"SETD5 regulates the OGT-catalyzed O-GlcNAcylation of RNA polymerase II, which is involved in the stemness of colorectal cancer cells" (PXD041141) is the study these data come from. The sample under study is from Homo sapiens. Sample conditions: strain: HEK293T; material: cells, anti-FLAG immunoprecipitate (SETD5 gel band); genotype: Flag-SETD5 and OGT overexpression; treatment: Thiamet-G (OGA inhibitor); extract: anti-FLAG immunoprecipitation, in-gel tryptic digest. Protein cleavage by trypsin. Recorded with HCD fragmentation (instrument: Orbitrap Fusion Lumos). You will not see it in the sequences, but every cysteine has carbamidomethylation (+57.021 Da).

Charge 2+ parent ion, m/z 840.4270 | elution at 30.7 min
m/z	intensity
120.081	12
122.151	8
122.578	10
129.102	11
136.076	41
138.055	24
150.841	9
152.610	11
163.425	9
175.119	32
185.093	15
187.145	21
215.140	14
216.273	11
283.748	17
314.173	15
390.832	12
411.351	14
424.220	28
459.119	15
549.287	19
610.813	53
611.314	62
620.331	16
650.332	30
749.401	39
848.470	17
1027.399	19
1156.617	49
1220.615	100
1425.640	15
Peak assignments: {"175.119": "y1", "549.287": "y4", "650.332": "y5", "749.401": "y6", "848.470": "y7", "1220.615": "y10", "610.813": "y10²⁺", "215.140": "b2", "1156.617": "y10-CH4SO", "187.145": "a2", "611.314": "y10²⁺+i"}
Candidates:
#1 LTGSTPM(ox)QVVTCLTR, probability 99%
Modifications: oxidation on M7 | Molecular formula: C69H122N20O24S2 | Monoisotopic mass: 1678.8382 Da | Intensity explained: 58% | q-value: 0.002 | From protein: Nischarin (NISCH, Q9Y2I1) | Measured neutral mass: 1678.839 Da | Residues whose order the peaks leave open: L1-T2, G3-T5, P6-Q8, C12-T14